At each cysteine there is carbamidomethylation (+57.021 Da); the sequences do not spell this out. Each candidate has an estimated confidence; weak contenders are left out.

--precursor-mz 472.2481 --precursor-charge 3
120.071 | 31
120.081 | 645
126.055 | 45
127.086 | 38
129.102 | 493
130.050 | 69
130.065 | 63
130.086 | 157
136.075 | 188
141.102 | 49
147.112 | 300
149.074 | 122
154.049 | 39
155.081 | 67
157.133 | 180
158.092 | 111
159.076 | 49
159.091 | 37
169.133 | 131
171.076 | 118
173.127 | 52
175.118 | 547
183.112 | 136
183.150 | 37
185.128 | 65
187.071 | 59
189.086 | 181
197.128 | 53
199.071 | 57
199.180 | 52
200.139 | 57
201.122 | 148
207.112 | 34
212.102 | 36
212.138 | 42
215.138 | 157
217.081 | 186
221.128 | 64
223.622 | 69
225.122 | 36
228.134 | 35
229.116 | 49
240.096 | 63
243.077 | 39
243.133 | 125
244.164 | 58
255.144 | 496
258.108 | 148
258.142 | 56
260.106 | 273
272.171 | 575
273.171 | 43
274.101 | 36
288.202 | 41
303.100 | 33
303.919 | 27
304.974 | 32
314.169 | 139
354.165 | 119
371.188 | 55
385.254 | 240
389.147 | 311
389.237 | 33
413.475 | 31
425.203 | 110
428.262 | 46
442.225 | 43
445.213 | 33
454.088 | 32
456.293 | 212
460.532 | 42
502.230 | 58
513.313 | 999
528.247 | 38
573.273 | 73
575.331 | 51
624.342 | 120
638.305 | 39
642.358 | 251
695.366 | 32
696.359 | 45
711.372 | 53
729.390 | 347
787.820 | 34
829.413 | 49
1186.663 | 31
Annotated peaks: y_5+ at 513.313, y_2+ at 272.171, y_1+ at 175.118, y_2-NH3+ at 255.144, y_7+ at 729.390, b_3+ at 389.147, b_2+ at 260.106, y_6+ at 642.358, y_3+ at 385.254, y_4+ at 456.293, internal-SE at 217.081, internal-SE-CO at 189.086, internal-LA-CO at 157.133, internal-EL-CO at 215.138, internal-LS at 201.122, internal-QE at 258.108, internal-ELA at 314.169, internal-LS-H2O at 183.112, internal-EL at 243.133, y_6-H2O+ at 624.342, y_1-NH3+ at 158.092, b_5+ at 573.273, internal-LA at 185.128, internal-QE-H2O at 240.096, internal-EG at 187.071, b_4+ at 502.230, internal-SE-H2O at 199.071, y_7-H2O+ at 711.372, internal-LS-CO at 173.127, internal-EG-CO at 159.076, internal-QELA at 442.225, b_2-NH3+ at 243.077, internal-SEG at 274.101, internal-EL-H2O at 225.122
Hits: {"MQELALSEGALPR": 0.99}
Formula: C60H103N17O20S | Precursor mass error: -4.3 ppm | Share of listed intensity explained: 61% | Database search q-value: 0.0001 | Organism: Mus musculus | Precursor neutral mass: 1413.722 Da

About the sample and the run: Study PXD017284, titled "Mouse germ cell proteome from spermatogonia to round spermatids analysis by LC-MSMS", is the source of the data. organism=Mus musculus. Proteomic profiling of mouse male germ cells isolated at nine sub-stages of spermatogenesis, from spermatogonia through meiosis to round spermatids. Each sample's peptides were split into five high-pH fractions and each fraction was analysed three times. Experimental condition: material: male germ cells; fraction: fraction 2. The proteins were cleaved with trypsin. Spectra were acquired by HCD fragmentation; the instrument was Q Exactive HF.